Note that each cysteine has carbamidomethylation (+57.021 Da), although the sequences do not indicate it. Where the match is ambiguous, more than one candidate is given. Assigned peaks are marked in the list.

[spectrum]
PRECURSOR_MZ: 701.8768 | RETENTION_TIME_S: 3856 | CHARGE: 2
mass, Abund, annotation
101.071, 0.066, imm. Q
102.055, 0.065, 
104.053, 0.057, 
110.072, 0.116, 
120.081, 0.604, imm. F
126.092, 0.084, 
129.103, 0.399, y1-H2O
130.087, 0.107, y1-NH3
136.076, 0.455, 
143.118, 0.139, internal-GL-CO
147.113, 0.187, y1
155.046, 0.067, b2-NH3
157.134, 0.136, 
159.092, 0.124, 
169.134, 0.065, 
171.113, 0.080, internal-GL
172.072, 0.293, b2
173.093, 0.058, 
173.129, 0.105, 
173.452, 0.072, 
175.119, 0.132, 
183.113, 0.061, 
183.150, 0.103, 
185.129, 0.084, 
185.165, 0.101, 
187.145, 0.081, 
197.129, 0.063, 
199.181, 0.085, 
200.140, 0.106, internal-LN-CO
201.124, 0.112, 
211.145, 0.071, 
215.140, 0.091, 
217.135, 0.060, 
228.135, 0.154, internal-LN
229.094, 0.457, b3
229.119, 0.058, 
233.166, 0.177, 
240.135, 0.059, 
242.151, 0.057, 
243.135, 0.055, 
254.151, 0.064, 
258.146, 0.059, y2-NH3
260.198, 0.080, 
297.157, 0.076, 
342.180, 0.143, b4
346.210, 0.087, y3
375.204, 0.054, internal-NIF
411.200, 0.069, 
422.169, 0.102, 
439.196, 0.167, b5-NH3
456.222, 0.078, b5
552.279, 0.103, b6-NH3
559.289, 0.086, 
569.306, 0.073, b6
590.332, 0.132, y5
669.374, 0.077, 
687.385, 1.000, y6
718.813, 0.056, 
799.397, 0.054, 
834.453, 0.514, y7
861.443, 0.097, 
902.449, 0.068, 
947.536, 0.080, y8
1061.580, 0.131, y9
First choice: NGGLNIFPPFAQK
Assignment confidence: confident
Theoretical neutral mass: 1401.7405 Da; Share of listed intensity explained: 59%; Order not shown by the fragments: N1-G2, P9-F10, A11-Q12

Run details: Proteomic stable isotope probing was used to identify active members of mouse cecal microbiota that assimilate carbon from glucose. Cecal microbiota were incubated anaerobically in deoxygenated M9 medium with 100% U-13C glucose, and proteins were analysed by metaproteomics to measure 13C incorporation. Digested with trypsin. The measurements used Orbitrap Fusion Lumos as the mass spectrometer and HCD for fragmentation.